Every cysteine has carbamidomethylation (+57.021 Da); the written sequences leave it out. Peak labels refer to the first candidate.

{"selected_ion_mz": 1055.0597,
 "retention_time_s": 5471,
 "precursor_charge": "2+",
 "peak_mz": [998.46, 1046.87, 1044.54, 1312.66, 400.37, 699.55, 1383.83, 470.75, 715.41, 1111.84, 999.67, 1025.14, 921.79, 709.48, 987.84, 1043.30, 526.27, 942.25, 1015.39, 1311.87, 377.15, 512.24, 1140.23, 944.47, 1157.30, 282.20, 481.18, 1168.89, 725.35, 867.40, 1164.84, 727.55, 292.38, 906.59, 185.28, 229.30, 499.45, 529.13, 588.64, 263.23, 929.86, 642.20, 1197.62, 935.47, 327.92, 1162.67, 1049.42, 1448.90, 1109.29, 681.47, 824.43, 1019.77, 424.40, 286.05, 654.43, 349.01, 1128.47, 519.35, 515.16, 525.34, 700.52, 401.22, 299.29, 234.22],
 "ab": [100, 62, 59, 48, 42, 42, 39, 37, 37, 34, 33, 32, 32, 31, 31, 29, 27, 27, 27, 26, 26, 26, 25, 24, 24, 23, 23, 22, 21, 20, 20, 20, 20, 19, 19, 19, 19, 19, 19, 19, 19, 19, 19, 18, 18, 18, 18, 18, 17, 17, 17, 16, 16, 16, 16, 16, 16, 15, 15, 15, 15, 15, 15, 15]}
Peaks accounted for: 400.37: b5, 401.22: b5 13C, 499.45: b6, 588.64: y5, 699.55: a8 or y6-H2O, 709.48: b8-H2O, 727.55: b8, 998.46: y9 or b11, 1111.84: y10, 1311.87: y12
Top hit: VGGDAVDIATVLPALEETNPK [fairly high]
PTMs: none | Calculated mass: 2108.1001 Da | Error: +2.2 ppm | Cleavages seen: 6 of 20 | Observed mass: 2108.105 Da | Order not fixed by the main ion series: V1-A5, D7-I8, T10-V11, L12-E16, E17-K21

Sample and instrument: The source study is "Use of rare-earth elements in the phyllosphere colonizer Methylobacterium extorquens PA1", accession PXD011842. organism=Methylorubrum extorquens PA1. Experimental condition: strain: PA1; material: bacterial cells; setting: in planta (Arabidopsis thaliana phyllosphere). Digestion: trypsin. Mass spectrometer: Orbitrap Fusion. Fragmentation method: HCD. Fragment m/z values are accurate only to about 0.5.